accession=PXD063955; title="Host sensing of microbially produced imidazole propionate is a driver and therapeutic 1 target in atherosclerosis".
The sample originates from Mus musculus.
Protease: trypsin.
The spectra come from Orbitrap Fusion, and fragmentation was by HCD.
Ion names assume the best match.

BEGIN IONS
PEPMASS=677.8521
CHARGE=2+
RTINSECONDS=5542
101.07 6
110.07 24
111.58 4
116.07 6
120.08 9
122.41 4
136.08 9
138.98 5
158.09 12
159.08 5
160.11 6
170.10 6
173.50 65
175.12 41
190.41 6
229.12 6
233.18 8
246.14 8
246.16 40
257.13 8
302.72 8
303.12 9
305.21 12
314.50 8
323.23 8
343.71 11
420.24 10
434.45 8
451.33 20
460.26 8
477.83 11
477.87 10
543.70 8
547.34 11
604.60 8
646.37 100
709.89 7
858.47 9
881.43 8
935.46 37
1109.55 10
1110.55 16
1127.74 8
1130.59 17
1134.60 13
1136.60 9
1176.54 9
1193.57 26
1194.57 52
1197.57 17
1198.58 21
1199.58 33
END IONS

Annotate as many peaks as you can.
y1-NH3 (158.09) | y1 (175.12) | y2 (246.16) | cleaved tag (305.21) | b1 (420.24) | b5 (881.43) | y8 (935.46) | b7 (1109.55)

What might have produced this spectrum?
(tmtpro)-DWTSSVEAR - 0.98

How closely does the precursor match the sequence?
Referenced to the computed m/z of 677.8497, the error is +3.5 ppm.

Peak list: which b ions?
b1, b5 and b7.

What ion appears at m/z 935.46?
The ion y8 accounts for m/z 935.46: the last 8 residues (WTSSVEAR), charge 1+.